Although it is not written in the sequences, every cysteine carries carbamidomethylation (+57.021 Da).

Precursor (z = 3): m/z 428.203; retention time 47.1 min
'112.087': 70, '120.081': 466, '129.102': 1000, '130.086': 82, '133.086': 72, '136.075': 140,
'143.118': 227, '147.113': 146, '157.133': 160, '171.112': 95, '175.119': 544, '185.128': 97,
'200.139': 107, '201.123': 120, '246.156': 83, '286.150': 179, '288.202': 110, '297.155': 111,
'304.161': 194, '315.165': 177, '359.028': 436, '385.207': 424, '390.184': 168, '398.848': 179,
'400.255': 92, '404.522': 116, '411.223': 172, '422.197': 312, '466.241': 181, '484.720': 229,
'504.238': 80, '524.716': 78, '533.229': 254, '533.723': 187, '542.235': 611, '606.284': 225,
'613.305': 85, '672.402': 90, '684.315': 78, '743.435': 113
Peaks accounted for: 175.119 -> y1 | 422.197 -> precursor-H2O+++ | 304.161 -> y2 | 286.150 -> y2-H2O | 390.184 -> b6++ | 504.238 -> b4 | 112.087 -> R-NH3 immonium
Shortlist: {"QMMLKM[Oxidation]EAER": "70%", "QMM[Oxidation]LKMEAER": "5%"}
Precursor neutral mass: 1281.587 Da

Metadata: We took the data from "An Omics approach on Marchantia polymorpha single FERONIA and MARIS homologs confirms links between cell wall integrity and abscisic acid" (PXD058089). Sample organism: Marchantia polymorpha. Recorded for this sample: run type: fraction series; material: thallus with rhizoids; pooled conditions: Tak-1, Tak-2, Mpfer-1, Mpmri-1; extract: strong cation exchange fractionation; fraction: SCX fraction 7. Protease: trypsin. Fragmentation by HCD; spectra measured on Q Exactive Plus.